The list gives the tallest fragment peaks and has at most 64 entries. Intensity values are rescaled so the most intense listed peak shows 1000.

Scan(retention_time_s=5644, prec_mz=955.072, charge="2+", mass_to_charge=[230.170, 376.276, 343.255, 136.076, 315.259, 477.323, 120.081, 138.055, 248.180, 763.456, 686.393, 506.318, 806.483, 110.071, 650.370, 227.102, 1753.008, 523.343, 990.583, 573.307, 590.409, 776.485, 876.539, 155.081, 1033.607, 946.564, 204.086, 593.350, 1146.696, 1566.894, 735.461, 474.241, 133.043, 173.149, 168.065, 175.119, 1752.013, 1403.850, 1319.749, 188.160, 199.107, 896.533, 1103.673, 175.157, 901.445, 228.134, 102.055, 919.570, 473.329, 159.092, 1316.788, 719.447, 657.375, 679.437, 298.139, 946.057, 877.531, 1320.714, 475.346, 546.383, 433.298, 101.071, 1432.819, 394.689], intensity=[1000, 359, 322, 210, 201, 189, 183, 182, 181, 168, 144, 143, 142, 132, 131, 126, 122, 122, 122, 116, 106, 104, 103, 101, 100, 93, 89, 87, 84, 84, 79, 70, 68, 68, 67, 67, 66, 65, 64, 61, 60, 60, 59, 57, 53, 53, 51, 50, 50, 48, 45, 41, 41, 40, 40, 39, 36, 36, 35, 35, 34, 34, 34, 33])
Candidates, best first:
1. (tmt)-IYSGILNLSEITK(tmt) (0.99)
Calculated mass: 1908.1338 Da | Intensity explained: 59% | Bond coverage: 12 of 12 | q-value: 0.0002 | Species: Canis lupus | Order not fixed by the main ion series: none
Assignments:
m/z 230.170: intact tag
m/z 376.276: y1+
m/z 343.255: b1+
m/z 136.076: Imm-Y
m/z 315.259: a1+
m/z 477.323: y2+
m/z 763.456: b5+
m/z 506.318: b2+
m/z 806.483: y5+
m/z 650.370: b4+
m/z 990.583: b7+
m/z 590.409: y3+
m/z 876.539: b6+
m/z 1033.607: y7+
m/z 946.564: precursor-NH3++
m/z 593.350: b3+
m/z 1146.696: y8+
m/z 1566.894: y12+
m/z 735.461: a5+
m/z 1319.749: b10+
m/z 1103.673: b8+
m/z 228.134: int LN
m/z 102.055: Imm-E
m/z 919.570: y6+
m/z 1316.788: y10+
m/z 719.447: y4+
m/z 1432.819: b11+

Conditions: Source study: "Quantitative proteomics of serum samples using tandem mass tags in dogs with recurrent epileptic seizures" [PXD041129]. Derived from Canis lupus. Experimental condition: material: serum. Proteolysis was carried out with trypsin. Which instrument? Q Exactive.